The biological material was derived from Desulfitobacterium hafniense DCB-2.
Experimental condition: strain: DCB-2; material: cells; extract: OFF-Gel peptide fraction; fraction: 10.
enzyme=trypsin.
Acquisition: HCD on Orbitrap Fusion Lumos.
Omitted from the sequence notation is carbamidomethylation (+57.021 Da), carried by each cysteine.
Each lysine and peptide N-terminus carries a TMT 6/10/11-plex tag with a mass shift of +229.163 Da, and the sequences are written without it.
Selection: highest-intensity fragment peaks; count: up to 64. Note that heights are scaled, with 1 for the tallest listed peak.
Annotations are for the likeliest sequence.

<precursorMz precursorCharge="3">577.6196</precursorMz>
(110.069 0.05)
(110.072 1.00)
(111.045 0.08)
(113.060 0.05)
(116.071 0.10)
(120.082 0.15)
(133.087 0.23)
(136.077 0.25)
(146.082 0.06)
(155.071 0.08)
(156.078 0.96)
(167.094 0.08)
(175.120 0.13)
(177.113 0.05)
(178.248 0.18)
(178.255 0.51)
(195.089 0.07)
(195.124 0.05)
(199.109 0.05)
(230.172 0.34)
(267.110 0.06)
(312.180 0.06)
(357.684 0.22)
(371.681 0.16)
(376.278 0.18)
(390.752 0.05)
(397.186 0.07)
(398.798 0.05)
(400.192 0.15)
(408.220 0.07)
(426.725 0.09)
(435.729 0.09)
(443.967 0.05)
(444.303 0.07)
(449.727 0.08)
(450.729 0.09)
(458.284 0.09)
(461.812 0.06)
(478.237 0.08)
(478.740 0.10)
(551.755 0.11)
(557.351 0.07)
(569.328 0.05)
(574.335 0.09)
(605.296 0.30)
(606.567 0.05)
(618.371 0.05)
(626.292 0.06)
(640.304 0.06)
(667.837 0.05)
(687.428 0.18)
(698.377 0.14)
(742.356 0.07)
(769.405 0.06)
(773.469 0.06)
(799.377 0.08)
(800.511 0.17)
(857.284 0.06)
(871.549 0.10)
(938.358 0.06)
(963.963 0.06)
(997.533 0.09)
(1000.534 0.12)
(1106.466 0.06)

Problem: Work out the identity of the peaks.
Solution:
y1 +H 156.078
b4 605.296
b5 +H 742.356
b5++ 371.681
b6 +G 799.377
b6++ 400.192
b7++ +V 449.727
b8++ +G 478.237
b9++ +M[+15.9949] 551.755
y7-CH4SO 769.405
H immonium 110.072
F immonium 120.082
tag ion 230.172
b8++ iso1 478.740

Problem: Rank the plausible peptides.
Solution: CGTGHGVGM[+15.9949]FLNVH
Est. probability: 0.99